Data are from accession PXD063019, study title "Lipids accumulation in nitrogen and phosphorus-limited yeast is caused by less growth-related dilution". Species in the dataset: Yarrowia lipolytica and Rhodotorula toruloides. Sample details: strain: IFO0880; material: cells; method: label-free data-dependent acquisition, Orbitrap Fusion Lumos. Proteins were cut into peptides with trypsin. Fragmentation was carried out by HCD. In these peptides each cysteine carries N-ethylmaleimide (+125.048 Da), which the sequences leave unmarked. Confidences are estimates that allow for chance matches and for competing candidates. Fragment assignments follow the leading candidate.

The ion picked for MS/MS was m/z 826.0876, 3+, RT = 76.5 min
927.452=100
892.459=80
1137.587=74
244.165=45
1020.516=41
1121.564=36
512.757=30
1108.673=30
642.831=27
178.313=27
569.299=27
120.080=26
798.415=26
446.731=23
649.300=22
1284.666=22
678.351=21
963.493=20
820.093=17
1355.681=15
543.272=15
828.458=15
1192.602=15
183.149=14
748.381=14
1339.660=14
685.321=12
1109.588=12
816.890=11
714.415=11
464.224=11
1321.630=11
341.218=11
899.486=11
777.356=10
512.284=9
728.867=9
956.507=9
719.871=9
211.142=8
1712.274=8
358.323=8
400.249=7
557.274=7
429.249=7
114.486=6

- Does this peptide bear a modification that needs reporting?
  Yes, record oxidation on M18.

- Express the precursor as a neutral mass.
  Subtract 1.00728 from the m/z and multiply the result by 3: 2475.241 Da.

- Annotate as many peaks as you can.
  {"y2": 244.17, "y4": 400.25, "y8": 892.46, "y8++": 446.73, "y9": 963.49, "y10": 1020.52, "y11": 1121.56, "y12": 1192.60, "y13": 1339.66, "b5": 557.27, "b6": 685.32, "b7": 798.42, "b8": 927.45, "b8++": 464.22, "b9++": 512.76, "b10": 1137.59, "b10++": 569.30, "b11": 1284.67, "b11++": 642.83, "b12": 1355.68, "b12++": 678.35, "b13++": 728.87, "y8-CH4SO": 828.46, "b13-H2O++": 719.87, "b14-H2O++": 748.38, "a10": 1109.59, "parent-H2O+++": 820.09, "int. PI-CO": 183.15, "int. PI": 211.14, "int. PIFA": 429.25, "int. PTM(+15.99)FGV": 649.30, "imm. F": 120.08}

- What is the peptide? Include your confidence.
  DGVREQIEPIFATGAPTM(+15.99)FGVPK - 99%